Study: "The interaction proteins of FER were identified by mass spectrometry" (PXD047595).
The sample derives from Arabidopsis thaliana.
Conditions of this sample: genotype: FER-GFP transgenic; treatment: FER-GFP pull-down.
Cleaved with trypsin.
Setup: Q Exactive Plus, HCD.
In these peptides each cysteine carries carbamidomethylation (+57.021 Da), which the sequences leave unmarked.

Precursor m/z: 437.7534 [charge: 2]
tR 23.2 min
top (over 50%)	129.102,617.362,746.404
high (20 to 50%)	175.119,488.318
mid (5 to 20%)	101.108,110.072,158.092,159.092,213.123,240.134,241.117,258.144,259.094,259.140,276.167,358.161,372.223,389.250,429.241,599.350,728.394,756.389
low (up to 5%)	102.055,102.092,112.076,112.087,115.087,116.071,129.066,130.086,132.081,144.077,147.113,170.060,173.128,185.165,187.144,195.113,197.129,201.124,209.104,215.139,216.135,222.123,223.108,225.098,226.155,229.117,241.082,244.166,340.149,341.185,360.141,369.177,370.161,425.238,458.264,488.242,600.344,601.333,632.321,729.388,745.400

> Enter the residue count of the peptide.
Number of residues: 7.

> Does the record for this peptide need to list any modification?
None to report.

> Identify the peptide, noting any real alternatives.
KEEVITR
Confidence: 0.99

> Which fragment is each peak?
101.108: a1
102.055: imm(E)
112.087: imm(R-17)
158.092: y1-17
175.119: y1
187.144: internal IT-28
197.129: internal IT-18
201.124: internal EV-28
215.139: internal IT
229.117: internal EV
240.134: b2-18
241.082: internal EE-18
241.117: b2-17
258.144: b2
259.094: internal EE
259.140: y2-17
276.167: y2
340.149: internal EEV-18
358.161: internal EEV
369.177: b3-18
370.161: b3-17
372.223: y3-17
389.250: y3
429.241: prec-17(2+)
488.318: y4
617.362: y5
728.394: y6-18
746.404: y6